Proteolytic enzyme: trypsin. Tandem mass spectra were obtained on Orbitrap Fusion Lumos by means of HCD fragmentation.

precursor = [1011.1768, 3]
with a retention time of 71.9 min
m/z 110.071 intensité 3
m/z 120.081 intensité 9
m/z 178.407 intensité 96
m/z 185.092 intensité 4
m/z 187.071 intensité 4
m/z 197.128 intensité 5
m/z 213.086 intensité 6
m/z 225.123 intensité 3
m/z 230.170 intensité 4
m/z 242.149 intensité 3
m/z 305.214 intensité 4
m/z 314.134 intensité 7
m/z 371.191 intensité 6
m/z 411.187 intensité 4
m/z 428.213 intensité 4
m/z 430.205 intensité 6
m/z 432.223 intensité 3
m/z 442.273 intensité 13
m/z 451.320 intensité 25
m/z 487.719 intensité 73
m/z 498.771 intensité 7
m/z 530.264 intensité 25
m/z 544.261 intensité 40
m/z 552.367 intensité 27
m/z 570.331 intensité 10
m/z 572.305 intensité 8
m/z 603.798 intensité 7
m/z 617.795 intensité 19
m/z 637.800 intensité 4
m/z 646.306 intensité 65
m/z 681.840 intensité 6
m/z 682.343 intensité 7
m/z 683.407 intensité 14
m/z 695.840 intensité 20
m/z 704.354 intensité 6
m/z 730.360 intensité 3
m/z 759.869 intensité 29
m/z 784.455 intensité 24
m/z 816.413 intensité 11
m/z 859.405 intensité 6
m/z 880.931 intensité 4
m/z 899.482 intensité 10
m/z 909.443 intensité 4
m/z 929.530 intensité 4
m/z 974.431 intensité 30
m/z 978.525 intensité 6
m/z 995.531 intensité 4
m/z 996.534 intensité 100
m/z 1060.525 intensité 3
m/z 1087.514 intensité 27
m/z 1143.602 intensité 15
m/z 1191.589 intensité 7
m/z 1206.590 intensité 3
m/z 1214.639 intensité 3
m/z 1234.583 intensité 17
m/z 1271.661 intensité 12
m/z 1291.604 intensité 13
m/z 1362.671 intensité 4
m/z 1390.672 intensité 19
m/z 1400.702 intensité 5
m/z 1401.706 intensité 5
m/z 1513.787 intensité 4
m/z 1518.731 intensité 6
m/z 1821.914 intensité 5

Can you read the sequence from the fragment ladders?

A precursor at m/z 1011.1768 with charge 3+ means a neutral mass of 3030.509 Da.

y series, C-terminal end first, starting from the mass of water plus a proton (19.018):
y1 451.320: +432.302 = K(+304.21)
y2 552.367: +101.047 = T
y3 683.407: +131.040 = M
y4 784.455: +101.048 = T
y5 899.482: +115.027 = D
y6 996.534: +97.052 = P
y7 1143.602: +147.068 = F
y8 1214.639: +71.037 = A
y9 1271.661: +57.022 = G
y10 1400.702: +129.041 = E
y11 1513.787: +113.085 = L/I
Step from the final y ion to the whole peptide (MH+): 1517.73 = residues not identified by this step

b ions, from the N-terminus, starting at a proton (1.007):
b1 442.273: +441.266 = H with the terminal +304.21
b2 570.331: +128.058 = Q
b3 730.360: +160.029 = C(+57.02)
b4 859.405: +129.045 = E
b5 974.431: +115.026 = D
b6 1087.514: +113.083 = L/I
b7 1234.583: +147.069 = F
b8 1291.604: +57.021 = G
b9 1390.672: +99.068 = V
b10 1518.731: +128.059 = Q

The matched sequence, [TMTpro]-HQC[Carbamidomethyl]EDIFGVQLEGAFPDTMTK[TMTpro], has a theoretical mass of 3030.508 Da. The mass differences alone cannot distinguish L from I.

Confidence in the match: secure
Interpreted peaks: 110.071 H immonium; 120.081 F immonium; 185.092 internal PD-CO; 187.071 internal EG; 213.086 internal PD; 242.149 internal QL; 305.214 tag ion; 314.134 internal PDT; 371.191 internal QLE; 428.213 internal QLEG; 430.205 b4²⁺; 432.223 internal FGVQ; 442.273 b1; 451.320 y1; 487.719 b5²⁺; 498.771 y6²⁺; 544.261 b6²⁺; 552.367 y2; 570.331 b2; 572.305 y7²⁺; 617.795 b7²⁺; 646.306 b8²⁺; 683.407 y3; 695.840 b9²⁺; 730.360 b3; 759.869 b10²⁺; 784.455 y4; 816.413 b11²⁺; 859.405 b4; 880.931 b12²⁺; 899.482 y5; 909.443 b13²⁺; 974.431 b5; 978.525 y6-H2O; 996.534 y6; 1087.514 b6; 1143.602 y7; 1206.590 a7; 1214.639 y8; 1234.583 b7; 1271.661 y9; 1291.604 b8; 1362.671 a9; 1390.672 b9; 1400.702 y10; 1401.706 y10+i; 1513.787 y11; 1518.731 b10